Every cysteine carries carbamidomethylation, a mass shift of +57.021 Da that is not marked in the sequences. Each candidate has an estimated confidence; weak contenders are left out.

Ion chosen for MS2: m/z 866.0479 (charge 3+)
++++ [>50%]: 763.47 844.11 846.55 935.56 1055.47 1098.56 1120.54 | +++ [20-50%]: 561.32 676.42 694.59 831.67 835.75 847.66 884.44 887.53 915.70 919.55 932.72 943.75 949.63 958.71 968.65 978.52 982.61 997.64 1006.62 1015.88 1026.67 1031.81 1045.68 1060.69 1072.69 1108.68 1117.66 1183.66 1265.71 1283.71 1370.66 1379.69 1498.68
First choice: FSQLEERDDYSQYATSDSAMPR
Chance of being right: 0.90
Formula: C109H162N30O42S
Monoisotopic mass: 2595.1184 Da
Bonds covered: 9 of 21
Measured neutral mass: 2595.122 Da
Order not shown by the fragments: F1-Q3, L4-D9, A14-T15, S18-R22
Fragment annotation: 935.56: y(9), 1098.56: y(10), 1120.54: b(9), 763.47: y(7), 1498.68: b(12), 1117.66: y(19)++, 676.42: y(6), 831.67: b(13)++, 1370.66: b(11), 1283.71: b(10), 561.32: y(5)

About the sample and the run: Organism(s): Pogona vitticeps. Proteolysis: trypsin. Instrument for these spectra: Orbitrap Fusion Lumos. The fragment scans are low resolution (about ±0.5 m/z).